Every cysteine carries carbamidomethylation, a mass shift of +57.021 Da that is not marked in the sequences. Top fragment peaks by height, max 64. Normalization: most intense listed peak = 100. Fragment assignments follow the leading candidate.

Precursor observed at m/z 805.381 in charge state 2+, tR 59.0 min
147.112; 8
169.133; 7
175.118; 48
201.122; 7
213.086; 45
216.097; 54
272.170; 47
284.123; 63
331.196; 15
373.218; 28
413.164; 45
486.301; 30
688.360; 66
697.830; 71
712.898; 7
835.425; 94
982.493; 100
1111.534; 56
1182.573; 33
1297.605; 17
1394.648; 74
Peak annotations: 175.118 [y1 +R], 272.170 [y2 +P], 373.218 [y3 +T], 486.301 [y4 +I], 688.360 [y6 +SD], 835.425 [y7 +F], 982.493 [y8 +F], 1111.534 [y9 +E], 1182.573 [y10 +A], 1297.605 [y11 +D], 1394.648 [y12 +P], 697.830 [y12++], 216.097 [b2 +TN], 213.086 [PD internal], 284.123 [PDA internal], 413.164 [PDAE internal]
Top candidate: TNPDAEFFSDITPR
Conf.: 99%
PTMs: none; Elemental formula: C71H104N18O25; Matched intensity: 95%; Bond coverage: 11 of 13; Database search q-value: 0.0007; Observed mass: 1608.747 Da; Stretches of unproven order: T1-N2, S9-D10

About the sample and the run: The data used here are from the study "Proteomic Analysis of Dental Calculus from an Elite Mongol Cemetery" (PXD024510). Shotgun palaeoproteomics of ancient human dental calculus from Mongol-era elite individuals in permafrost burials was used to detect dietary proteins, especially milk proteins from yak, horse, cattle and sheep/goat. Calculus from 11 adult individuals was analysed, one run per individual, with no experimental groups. The sample: organism: Homo sapiens; material: dental calculus (archaeological); extract: SP3 protein extraction, trypsin digest. Protease for the digest: trypsin.